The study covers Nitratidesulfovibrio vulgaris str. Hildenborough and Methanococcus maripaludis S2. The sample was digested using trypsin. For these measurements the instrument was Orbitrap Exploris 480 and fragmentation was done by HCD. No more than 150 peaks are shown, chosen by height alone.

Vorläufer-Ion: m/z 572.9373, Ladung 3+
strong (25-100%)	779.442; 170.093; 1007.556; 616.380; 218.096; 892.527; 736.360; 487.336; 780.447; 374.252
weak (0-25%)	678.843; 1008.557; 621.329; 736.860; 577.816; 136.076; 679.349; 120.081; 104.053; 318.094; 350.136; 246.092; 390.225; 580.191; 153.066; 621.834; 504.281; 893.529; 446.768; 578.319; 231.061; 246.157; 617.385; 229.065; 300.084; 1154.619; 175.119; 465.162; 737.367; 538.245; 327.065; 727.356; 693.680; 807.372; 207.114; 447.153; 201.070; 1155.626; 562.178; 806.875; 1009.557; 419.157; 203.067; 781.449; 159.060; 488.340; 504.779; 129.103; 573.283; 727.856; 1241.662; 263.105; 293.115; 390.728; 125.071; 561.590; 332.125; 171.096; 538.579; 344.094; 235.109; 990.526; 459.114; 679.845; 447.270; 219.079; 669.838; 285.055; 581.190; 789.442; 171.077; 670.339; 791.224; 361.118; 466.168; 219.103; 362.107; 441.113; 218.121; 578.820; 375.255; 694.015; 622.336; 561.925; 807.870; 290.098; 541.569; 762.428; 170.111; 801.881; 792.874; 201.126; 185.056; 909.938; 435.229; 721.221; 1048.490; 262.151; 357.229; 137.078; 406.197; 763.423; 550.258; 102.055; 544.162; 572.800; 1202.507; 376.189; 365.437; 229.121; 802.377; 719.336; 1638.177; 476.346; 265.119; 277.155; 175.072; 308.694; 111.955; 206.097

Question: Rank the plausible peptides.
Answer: NMDDSFDIYEIKAR - confident

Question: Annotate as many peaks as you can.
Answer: 102.06 -> imm(E), 104.05 -> imm(M), 120.08 -> imm(F), 136.08 -> imm(Y), 137.08 -> imm(Y) iso1, 175.07 -> internal DS-CO, 175.12 -> y1, 185.06 -> internal DS-H2O, 201.13 -> internal DI-CO, 203.07 -> internal DS, 207.11 -> internal SF-CO, 218.10 -> a2, 229.07 -> b2-NH3, 229.12 -> internal DI, 231.06 -> internal DD, 235.11 -> internal SF, 246.09 -> b2, 246.16 -> y2, 263.11 -> internal FD, 265.12 -> internal YE-CO, 277.16 -> internal IY, 293.12 -> internal YE, 300.08 -> internal DDS-H2O, 308.69 -> y5^2, 318.09 -> internal DDS, 332.13 -> internal DSF-H2O, 344.09 -> b3-NH3, 350.14 -> internal DSF, 357.23 -> y3-NH3, 361.12 -> b3, 374.25 -> y3, 375.26 -> y3 iso1, 376.19 -> internal FDI, 390.23 -> y6^2, 390.73 -> y6^2 iso1, 406.20 -> internal IYE, 446.77 -> y7^2, 447.27 -> y7^2 iso1, 465.16 -> internal DDSF, 466.17 -> internal DDSF iso1, 487.34 -> y4, 488.34 -> y4 iso1, 504.28 -> y8^2, 504.78 -> y8^2 iso1, 577.82 -> y9^2, 578.32 -> y9^2 iso1, 578.82 -> y9^2 iso2, 616.38 -> y5, 617.39 -> y5 iso1, 621.33 -> y10^2, 621.83 -> y10^2 iso1, 622.34 -> y10^2 iso2, 669.84 -> y11-H2O^2, 670.34 -> y11-H2O^2 iso1, 678.84 -> y11^2, 679.35 -> y11^2 iso1, 679.85 -> y11^2 iso2, 727.36 -> y12-H2O^2, 727.86 -> y12-H2O^2 iso1, 736.36 -> y12^2, 736.86 -> y12^2 iso1, 737.37 -> y12^2 iso2, 779.44 -> y6, 780.45 -> y6 iso1, 781.45 -> y6 iso2, 792.87 -> y13-H2O^2, 801.88 -> y13^2, 802.38 -> y13^2 iso1, 892.53 -> y7, 893.53 -> y7 iso1, 990.53 -> y8-NH3, 1007.56 -> y8, 1008.56 -> y8 iso1, 1009.56 -> y8 iso2, 1154.62 -> y9, 1155.63 -> y9 iso1, 1241.66 -> y10